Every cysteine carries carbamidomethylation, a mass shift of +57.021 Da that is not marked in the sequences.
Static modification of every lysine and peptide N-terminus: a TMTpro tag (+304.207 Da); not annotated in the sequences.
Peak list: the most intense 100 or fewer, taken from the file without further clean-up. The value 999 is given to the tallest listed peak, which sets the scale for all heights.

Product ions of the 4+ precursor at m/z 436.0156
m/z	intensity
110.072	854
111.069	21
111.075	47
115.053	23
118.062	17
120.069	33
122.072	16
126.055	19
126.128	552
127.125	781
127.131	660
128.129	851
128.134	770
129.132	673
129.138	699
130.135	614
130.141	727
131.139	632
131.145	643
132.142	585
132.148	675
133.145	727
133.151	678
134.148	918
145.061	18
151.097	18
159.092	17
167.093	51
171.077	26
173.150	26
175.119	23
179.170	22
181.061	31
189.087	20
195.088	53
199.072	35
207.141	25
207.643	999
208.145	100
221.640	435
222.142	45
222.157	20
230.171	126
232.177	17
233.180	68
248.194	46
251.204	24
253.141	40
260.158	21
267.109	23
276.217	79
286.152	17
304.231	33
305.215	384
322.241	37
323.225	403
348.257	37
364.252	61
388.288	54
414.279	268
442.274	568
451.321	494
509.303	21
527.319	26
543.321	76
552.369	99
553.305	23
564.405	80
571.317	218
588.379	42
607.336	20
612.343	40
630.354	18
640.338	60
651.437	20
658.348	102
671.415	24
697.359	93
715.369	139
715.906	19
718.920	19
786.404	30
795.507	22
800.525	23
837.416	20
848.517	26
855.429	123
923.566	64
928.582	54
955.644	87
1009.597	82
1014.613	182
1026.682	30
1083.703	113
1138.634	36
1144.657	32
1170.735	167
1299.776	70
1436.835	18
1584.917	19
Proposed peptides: {"HTDEAKK": "80%", "other": "20%"}
Ions assigned: 451.321 (y1), 1083.703 (y4), 1299.776 (y6), 442.274 (b1), 221.640 (b1++), 543.321 (b2), 658.348 (b3), 640.338 (b3-H2O), 414.279 (a1), 630.354 (a3), 110.072 (H immonium), 305.215 (intact tag), 126.128 (reporter), 127.125 (reporter), 127.131 (reporter), 128.129 (reporter), 128.134 (reporter), 129.132 (reporter), 129.138 (reporter), 130.135 (reporter), 130.141 (reporter), 131.139 (reporter), 131.145 (reporter), 132.142 (reporter), 132.148 (reporter), 133.145 (reporter), 133.151 (reporter), 134.148 (reporter), 111.075 (H immonium isotope), 222.142 (b1++ isotope)

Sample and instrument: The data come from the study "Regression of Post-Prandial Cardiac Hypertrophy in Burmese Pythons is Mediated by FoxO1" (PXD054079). Organism(s): Python bivittatus. Conditions of this sample: material: heart ventricle tissue; mixed: pooled feeding timepoints (TMT multiplex). Enzymatic digestion was performed using trypsin. Instrument = Q Exactive HF-X. Peaks come from MaxQuant's processed lists, in which most multiply charged fragments are given as 1+.